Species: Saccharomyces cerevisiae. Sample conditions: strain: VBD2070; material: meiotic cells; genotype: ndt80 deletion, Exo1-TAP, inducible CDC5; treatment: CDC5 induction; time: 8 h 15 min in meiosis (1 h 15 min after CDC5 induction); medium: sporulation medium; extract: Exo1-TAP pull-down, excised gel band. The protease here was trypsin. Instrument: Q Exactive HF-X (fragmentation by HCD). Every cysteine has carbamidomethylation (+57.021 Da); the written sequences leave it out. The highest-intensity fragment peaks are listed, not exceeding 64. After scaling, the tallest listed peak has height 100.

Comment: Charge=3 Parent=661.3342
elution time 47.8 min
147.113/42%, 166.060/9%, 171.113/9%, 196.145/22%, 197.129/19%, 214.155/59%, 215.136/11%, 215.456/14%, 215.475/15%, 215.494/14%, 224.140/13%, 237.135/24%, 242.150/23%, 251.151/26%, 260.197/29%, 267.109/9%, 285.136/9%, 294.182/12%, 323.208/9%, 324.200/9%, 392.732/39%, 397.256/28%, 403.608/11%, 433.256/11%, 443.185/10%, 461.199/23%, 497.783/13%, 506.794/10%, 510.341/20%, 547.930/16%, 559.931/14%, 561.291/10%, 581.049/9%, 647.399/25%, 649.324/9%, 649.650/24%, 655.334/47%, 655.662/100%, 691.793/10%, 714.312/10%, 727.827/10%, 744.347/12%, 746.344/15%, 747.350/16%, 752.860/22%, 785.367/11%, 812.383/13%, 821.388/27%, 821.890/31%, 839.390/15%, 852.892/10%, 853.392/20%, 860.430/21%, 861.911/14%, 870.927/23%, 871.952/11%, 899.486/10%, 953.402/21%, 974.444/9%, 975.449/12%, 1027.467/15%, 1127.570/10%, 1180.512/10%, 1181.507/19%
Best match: QIVHFDDDIDHHLHLK
Est. probability: 0.99
Modified residues: none; Calculated monoisotopic mass: 1980.9806 Da; Error: +0.1 ppm; Explained intensity: 65%; Bonds covered: 11 of 15; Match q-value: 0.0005; Organism: Saccharomyces cerevisiae; Neutral mass: 1980.981 Da
Marked peaks: {"147.113": "y1", "214.155": "a2", "224.140": "b2-H2O", "237.135": "int(VH)", "242.150": "b2", "251.151": "int(HL)", "260.197": "y2", "285.136": "int(HF)", "323.208": "b3-H2O", "324.200": "y5 2+", "392.732": "y6 2+", "397.256": "y3", "497.783": "y8-H2O 2+", "506.794": "y8 2+", "510.341": "y4", "547.930": "y13 3+", "647.399": "y5", "655.334": "precursor-H2O 3+", "655.662": "precursor-NH3 3+", "727.827": "b12-H2O 2+", "744.347": "y12-NH3 2+", "752.860": "y12 2+", "812.383": "y13-H2O 2+", "821.388": "y13 2+", "821.890": "y13 2+ iso1", "852.892": "b14-H2O 2+", "853.392": "b14-NH3 2+", "861.911": "b14 2+", "870.927": "y14 2+", "899.486": "y7", "953.402": "b8-NH3", "1181.507": "b10-NH3"}